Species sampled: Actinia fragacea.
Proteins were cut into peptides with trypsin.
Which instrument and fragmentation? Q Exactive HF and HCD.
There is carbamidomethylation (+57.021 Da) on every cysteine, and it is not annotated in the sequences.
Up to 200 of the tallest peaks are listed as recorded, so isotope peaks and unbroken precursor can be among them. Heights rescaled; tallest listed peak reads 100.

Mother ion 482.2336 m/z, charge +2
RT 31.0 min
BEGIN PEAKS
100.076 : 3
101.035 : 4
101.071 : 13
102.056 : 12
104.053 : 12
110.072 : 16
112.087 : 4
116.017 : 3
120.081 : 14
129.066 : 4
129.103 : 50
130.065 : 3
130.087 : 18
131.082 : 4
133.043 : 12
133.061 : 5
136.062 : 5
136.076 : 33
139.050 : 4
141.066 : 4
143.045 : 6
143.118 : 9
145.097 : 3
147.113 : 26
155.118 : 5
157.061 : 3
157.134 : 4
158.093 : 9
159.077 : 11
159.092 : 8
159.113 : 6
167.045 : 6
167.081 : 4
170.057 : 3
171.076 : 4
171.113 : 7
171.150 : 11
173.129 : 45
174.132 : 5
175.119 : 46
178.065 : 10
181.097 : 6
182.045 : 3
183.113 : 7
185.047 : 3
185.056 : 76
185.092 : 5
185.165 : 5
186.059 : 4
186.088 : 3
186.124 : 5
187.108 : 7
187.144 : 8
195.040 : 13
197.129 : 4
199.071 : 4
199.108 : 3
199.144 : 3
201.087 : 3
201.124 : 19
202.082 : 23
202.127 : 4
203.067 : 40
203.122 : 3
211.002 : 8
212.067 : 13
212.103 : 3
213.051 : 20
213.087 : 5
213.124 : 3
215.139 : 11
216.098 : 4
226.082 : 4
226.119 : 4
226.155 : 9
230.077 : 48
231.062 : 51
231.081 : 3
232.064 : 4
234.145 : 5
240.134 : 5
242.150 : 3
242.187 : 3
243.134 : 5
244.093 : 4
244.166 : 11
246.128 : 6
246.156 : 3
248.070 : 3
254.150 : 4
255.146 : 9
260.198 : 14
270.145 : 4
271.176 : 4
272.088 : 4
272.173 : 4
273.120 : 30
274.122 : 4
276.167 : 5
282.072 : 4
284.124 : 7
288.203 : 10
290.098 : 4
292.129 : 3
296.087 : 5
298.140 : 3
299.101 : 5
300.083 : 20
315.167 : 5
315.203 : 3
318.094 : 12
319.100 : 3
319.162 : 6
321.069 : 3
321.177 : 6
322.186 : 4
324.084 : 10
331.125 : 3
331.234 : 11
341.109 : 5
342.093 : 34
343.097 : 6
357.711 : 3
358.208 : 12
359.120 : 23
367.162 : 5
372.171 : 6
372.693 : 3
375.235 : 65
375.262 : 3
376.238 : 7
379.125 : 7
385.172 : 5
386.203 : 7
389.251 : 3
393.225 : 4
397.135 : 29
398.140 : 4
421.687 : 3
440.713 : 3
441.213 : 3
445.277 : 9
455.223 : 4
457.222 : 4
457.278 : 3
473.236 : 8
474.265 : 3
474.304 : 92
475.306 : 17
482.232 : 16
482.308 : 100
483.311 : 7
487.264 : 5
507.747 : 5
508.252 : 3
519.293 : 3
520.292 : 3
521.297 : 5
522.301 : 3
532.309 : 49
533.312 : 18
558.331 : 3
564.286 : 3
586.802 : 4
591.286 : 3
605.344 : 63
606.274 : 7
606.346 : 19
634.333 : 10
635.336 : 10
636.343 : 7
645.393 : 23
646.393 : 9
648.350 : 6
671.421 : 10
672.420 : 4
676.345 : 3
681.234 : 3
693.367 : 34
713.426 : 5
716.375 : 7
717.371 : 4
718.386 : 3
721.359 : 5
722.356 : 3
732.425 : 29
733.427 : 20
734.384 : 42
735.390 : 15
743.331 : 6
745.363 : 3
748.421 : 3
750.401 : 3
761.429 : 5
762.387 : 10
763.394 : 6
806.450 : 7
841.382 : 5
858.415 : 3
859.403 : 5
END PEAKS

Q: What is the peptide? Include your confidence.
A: DNEMVSLR
Estimated confidence: 99%
Could also be: -

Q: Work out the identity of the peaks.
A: 474.304 [y4]; 375.235 [y3]; 605.344 [y5]; 230.077 [b2]; 175.119 [y1]; 734.384 [y6]; 342.093 [b3-NH3]; 202.082 [a2]; 359.120 [b3]; 213.051 [b2-NH3]; 606.346 [y5 13C]; 475.306 [y4 13C]; 482.232 [precursor++]; 735.390 [y6 13C]; 212.067 [b2-H2O]; 358.208 [y3-NH3]; 102.056 [imm. E]; 104.053 [imm. M]; 288.203 [y2]; 158.093 [y1-NH3]; 716.375 [y6-H2O]; 376.238 [y3 13C]; 343.097 [b3-NH3 13C]; 341.109 [b3-H2O]; 271.176 [y2-NH3]; 112.087 [imm. R-NH3]; 457.278 [y4-NH3]; 231.081 [b2 13C]; 331.125 [a3]

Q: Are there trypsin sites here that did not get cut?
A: None were missed.

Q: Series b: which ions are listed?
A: b2 and b3.

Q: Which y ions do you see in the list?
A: y1, y2, y3, y4, y5 and y6.

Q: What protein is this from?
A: Major antigen-like (LOC116302485, A0A6P8ILG1, Actinia tenebrosa), residues 2070 to 2077.